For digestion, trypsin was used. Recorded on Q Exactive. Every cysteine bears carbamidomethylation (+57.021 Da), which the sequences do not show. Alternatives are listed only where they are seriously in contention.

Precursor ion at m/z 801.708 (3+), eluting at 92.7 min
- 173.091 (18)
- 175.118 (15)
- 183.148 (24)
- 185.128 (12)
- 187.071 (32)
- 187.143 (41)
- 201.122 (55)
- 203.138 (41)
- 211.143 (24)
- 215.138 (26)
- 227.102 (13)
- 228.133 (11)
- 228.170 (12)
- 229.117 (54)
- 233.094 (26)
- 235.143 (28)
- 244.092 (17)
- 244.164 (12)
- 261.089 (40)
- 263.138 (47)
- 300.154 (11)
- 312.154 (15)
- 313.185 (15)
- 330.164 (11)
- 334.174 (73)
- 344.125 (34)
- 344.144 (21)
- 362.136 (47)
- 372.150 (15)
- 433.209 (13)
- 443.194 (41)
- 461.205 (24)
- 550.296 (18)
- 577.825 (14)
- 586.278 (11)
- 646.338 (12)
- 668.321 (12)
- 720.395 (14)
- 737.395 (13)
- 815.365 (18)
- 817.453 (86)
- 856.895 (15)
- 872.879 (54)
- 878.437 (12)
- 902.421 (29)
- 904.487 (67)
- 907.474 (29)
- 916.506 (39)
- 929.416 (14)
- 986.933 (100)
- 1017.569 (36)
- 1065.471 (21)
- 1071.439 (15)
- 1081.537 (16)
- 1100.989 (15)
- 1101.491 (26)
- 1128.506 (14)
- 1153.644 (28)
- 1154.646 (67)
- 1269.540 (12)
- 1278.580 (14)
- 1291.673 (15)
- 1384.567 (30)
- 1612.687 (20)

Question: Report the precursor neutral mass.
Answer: A neutral mass of 2402.102 Da follows from (m/z − 1.00728) × 3.

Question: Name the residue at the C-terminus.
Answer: The residue is leucine or isoleucine (L/I).

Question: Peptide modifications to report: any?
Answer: No.

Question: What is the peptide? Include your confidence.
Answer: METVKPDTPEKEEDDIDIDAI
Confidence: 99%

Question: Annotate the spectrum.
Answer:
203.14 y2
261.09 b2
362.14 b3
461.21 b4
902.42 b8
815.37 b14++
872.88 b15++
929.42 b16++
986.93 b17++
1100.99 b19++
185.13 y2-H2O
300.15 y3-H2O
344.13 b3-H2O
443.19 b4-H2O
1612.69 b14-NH3
233.09 a2
433.21 a4
312.15 internal-ETV-H2O
330.16 internal-ETV
344.14 internal-DDI
668.32 internal-PDTPEK
1101.49 b19++ isotope